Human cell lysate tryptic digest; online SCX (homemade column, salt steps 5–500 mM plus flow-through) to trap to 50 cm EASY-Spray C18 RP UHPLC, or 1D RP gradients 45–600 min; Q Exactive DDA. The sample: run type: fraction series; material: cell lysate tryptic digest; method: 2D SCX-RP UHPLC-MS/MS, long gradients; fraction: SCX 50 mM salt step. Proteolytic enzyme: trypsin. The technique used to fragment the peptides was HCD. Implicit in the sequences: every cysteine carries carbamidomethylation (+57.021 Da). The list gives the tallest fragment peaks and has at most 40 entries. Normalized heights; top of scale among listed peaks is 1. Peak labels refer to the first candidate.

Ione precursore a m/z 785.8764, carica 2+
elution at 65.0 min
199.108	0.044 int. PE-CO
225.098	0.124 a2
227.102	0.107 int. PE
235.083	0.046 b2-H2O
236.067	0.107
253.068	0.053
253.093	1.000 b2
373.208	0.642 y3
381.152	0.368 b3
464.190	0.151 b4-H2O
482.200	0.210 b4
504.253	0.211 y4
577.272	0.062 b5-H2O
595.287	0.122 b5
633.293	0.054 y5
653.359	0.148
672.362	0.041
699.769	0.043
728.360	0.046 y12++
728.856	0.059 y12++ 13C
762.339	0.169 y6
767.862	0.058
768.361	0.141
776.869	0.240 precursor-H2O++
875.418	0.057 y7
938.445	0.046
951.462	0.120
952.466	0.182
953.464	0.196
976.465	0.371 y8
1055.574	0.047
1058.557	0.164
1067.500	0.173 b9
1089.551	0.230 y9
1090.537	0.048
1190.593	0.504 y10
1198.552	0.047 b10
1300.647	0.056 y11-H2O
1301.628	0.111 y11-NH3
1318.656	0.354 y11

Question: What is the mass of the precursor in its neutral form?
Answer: Mass (neutral) 1569.738 Da, computed as (m/z − 1.00728) × 2.

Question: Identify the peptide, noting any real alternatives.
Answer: DHQTITIQ[Deamidated]EMPEK - near certain, 99%

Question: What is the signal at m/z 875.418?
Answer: Identity of m/z 875.418: y7 - the last 7 residues (IQEMPEK), charge 1+.

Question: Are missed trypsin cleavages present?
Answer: None present.